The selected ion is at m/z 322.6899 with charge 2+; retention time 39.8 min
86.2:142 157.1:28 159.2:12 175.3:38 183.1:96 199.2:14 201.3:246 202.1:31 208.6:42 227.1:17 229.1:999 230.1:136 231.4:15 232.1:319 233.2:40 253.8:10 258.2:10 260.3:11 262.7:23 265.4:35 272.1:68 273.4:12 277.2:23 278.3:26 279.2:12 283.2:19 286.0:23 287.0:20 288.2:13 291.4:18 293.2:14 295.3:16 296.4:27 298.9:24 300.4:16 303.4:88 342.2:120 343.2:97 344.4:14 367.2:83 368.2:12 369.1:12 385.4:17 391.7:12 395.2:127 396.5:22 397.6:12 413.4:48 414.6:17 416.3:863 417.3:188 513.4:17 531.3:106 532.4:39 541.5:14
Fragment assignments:
* 416.3 = y4
* 208.6 = y4²⁺
* 229.1 = b3 +NGG
* 367.2 = b5-H2O
* 201.3 = a3
* 86.2 = immonium L/I
* 417.3 = y4+i
Putative peptide: NGGVGIK
Confidence: 0.45
Also possible: -

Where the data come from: Taxonomy: Homo sapiens. The sample: strain: 38HK (HPV38 E6/E7-transformed keratinocytes); material: nuclear protein extract; extract: tandem affinity purification (IgG then calmodulin). Digest: trypsin. Mass spectrometer LTQ Orbitrap Elite, fragmentation CID. Expect fragment mass errors of up to 0.5 m/z.